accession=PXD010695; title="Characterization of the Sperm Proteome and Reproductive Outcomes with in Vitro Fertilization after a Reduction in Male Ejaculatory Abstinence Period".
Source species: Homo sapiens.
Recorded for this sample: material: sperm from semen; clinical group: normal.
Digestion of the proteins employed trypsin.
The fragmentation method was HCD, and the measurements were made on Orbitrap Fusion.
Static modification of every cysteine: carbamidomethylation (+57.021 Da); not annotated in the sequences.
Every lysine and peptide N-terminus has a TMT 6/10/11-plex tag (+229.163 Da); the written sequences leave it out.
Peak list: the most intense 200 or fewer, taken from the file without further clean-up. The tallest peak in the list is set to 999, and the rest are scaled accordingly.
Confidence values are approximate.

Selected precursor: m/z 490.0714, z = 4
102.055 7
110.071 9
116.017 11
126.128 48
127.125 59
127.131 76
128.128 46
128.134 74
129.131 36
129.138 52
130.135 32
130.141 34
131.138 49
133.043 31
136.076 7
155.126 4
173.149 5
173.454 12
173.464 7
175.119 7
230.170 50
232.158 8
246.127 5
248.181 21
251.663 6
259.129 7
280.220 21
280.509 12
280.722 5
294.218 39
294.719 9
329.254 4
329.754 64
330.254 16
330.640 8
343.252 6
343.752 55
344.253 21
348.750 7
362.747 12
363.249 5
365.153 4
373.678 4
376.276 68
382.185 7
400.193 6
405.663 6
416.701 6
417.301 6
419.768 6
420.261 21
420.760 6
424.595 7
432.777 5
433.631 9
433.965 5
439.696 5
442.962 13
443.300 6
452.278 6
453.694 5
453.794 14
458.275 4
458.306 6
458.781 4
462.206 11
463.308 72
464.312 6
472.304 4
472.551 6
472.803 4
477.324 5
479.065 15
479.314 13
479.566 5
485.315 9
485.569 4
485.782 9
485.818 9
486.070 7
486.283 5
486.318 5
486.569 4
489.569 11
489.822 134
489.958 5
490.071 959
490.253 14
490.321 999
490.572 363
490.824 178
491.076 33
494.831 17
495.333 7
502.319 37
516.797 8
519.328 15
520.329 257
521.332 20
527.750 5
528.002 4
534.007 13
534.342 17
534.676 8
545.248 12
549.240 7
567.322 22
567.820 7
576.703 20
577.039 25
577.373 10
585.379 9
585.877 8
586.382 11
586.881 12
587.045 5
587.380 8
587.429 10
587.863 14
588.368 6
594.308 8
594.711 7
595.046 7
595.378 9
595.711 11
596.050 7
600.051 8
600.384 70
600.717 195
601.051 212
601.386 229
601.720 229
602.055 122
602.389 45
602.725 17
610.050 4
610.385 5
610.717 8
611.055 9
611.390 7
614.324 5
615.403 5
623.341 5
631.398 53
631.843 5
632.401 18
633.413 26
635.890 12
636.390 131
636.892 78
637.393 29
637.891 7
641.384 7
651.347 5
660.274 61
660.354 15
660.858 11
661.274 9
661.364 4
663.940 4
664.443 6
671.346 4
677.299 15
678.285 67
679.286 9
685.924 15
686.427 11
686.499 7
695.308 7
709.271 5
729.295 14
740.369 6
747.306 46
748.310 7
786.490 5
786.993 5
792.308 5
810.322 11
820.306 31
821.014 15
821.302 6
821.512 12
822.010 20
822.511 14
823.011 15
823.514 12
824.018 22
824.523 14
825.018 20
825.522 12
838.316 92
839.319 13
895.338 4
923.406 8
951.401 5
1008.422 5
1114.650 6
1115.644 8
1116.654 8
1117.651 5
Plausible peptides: {"KVPGEKPGTK": "almost certain, 99%"}
Formula: C78[13C]16H161N17[15N]4O22 | Calculated monoisotopic mass: 1956.2543 Da | Share of listed intensity explained: 54% | Backbone bonds with an ion: 8 of 9 | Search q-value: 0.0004 | Protein: Dynein axonemal heavy chain 1 (DNAH1, Q9P2D7) | Organism: Homo sapiens | Measured neutral mass: 1956.256 Da | Residues the ladder does not order: G4-E5
Labelled peaks: 376.276: y1, 477.324: y2, 534.342: y3, 631.398: y4, 494.831: y5 2+, 587.863: y7 2+, 636.390: y8 2+, 424.595: y8 3+, 685.924: y9 2+, 587.429: b1, 294.218: b1 2+, 686.499: b2, 343.752: b2 2+, 485.315: b5 2+, 663.940: b6 2+, 442.962: b6 3+, 528.002: b9 3+, 485.569: parent-H2O 4+, 485.818: parent-NH3 4+, 490.071: parent 4+, 641.384: PGEK internal, 102.055: immonium E, 230.170: tag ion, 126.128: reporter ion, 127.125: reporter ion, 127.131: reporter ion, 128.128: reporter ion, 128.134: reporter ion, 129.131: reporter ion, 129.138: reporter ion, 130.135: reporter ion, 130.141: reporter ion, 131.138: reporter ion, 294.719: b1 2+ isotope, 344.253: b2 2+ isotope, 443.300: b6 3+ isotope, 486.070: parent-NH3 4+ isotope, 486.318: parent-NH3 4+ 2nd isotope, 486.569: parent-NH3 4+ 3rd isotope, 490.321: parent 4+ isotope, 490.572: parent 4+ 2nd isotope, 490.824: parent 4+ 3rd isotope, 495.333: y5 2+ isotope, 588.368: y7 2+ isotope, 632.401: y4 isotope, 636.892: y8 2+ isotope, 637.393: y8 2+ 2nd isotope, 637.891: y8 2+ 3rd isotope, 664.443: b6 2+ isotope, 686.427: y9 2+ isotope